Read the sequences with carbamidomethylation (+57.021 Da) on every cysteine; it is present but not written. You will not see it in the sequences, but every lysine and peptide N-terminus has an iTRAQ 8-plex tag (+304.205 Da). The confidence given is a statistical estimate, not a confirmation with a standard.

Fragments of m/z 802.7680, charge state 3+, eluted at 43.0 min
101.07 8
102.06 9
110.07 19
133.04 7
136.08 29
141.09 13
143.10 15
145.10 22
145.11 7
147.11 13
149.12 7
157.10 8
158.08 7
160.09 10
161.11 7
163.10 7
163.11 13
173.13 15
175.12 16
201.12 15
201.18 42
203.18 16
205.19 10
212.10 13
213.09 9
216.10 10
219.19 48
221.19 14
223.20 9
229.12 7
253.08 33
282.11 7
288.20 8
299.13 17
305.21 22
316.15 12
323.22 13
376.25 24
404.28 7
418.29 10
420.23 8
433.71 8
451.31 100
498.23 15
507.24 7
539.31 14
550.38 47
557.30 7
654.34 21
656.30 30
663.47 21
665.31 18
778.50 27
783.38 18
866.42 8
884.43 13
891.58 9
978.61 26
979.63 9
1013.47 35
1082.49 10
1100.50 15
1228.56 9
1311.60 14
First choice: AYDETESQTVSLDLVK (near certain)
Mods: only the fixed ones; Molecular formula: C91[13C]14H172N24[15N]2O37; Calculated monoisotopic mass: 2405.2787 Da; Precursor mass error: +1.4 ppm; Bonds covered: 14 of 15; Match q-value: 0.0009; Organism: Penaeus vannamei
Peak annotations: 451.31 -> y1, 550.38 -> y2, 663.47 -> y3, 778.50 -> y4, 891.58 -> y5, 978.61 -> y6, 376.25 -> b1, 539.31 -> b2, 654.34 -> b3, 783.38 -> b4, 884.43 -> b5, 1013.47 -> b6, 1100.50 -> b7, 1228.56 -> b8, 866.42 -> b5-H2O, 1082.49 -> b7-H2O, 1311.60 -> b9-H2O, 173.13 -> int. TV-CO, 201.12 -> int. TV, 216.10 -> int. SQ, 229.12 -> int. LD, 316.15 -> int. SLD, 101.07 -> imm Q, 102.06 -> imm E, 136.08 -> imm Y

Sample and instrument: The sample analysed here came from Penaeus vannamei. Protein cleavage by trypsin. Which instrument? Q Exactive HF.